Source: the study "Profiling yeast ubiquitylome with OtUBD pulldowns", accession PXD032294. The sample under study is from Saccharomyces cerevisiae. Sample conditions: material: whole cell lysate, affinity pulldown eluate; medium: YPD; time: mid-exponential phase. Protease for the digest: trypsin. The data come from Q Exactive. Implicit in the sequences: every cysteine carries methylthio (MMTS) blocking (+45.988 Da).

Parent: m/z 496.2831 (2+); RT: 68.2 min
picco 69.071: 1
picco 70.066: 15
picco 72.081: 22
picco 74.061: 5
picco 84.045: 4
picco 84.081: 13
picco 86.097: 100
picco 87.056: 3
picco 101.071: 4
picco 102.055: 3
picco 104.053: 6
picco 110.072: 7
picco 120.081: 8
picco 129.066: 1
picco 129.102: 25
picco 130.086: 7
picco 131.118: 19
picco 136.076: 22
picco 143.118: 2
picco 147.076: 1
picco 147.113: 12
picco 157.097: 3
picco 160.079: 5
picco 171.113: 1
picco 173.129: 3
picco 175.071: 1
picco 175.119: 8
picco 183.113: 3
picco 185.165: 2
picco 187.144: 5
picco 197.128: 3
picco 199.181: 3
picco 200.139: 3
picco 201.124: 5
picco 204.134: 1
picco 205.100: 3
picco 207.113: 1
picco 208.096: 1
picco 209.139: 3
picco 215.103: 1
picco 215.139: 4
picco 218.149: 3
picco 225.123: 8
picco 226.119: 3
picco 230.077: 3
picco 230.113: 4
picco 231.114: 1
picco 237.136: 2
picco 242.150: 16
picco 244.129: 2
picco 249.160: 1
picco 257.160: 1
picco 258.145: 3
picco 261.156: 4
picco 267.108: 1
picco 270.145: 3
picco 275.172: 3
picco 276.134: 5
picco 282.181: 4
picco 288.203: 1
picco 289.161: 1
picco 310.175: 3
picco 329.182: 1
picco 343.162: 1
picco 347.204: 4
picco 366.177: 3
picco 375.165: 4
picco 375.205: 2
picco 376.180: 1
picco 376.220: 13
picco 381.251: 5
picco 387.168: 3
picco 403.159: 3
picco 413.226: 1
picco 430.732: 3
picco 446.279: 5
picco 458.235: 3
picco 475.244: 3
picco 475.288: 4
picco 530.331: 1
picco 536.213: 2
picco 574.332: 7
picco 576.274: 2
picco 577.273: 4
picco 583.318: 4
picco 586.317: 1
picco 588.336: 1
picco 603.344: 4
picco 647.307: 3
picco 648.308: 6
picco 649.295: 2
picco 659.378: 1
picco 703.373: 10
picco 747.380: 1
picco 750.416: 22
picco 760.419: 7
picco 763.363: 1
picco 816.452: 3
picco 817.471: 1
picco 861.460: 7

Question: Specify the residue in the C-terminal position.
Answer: Lysine, i.e. K.

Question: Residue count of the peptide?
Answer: Number of residues: 8.

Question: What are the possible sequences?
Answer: LQFQVTQK
Probability: 0.99
Runners-up: -

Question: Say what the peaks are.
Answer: 86.097 is imm(L/I); 129.102 is y1-H2O; 72.081 is imm(V); 750.416 is y6; 242.150 is b2; 376.220 is y3; 84.081 is imm(K-NH3); 147.113 is y1; 120.081 is imm(F); 225.123 is b2-NH3; 130.086 is y1-NH3; 276.134 is QF internal; 74.061 is imm(T); 201.124 is VT internal; 84.045 is imm(Q-NH3); 603.344 is y5; 475.288 is y4; 101.071 is imm(Q); 230.113 is TQ internal; 275.172 is y2; 183.113 is VT-H2O internal; 430.732 is y7-H2O++; 258.145 is y2-NH3; 173.129 is VT-CO internal; 375.205 is FQV internal; 586.317 is y5-NH3; 257.160 is y2-H2O; 329.182 is QVT internal

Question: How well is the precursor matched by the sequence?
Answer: The error is +1.8 ppm, given a calculated m/z of 496.2822.

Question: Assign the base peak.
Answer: At m/z 86.097 the ion is imm(L/I), which denotes the immonium ion of leucine or isoleucine.

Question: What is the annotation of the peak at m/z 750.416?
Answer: mz=750.416; ion=y6; description=the last 6 residues (FQVTQK), charge 1+

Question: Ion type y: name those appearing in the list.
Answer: y1, y2, y3, y4, y5 and y6.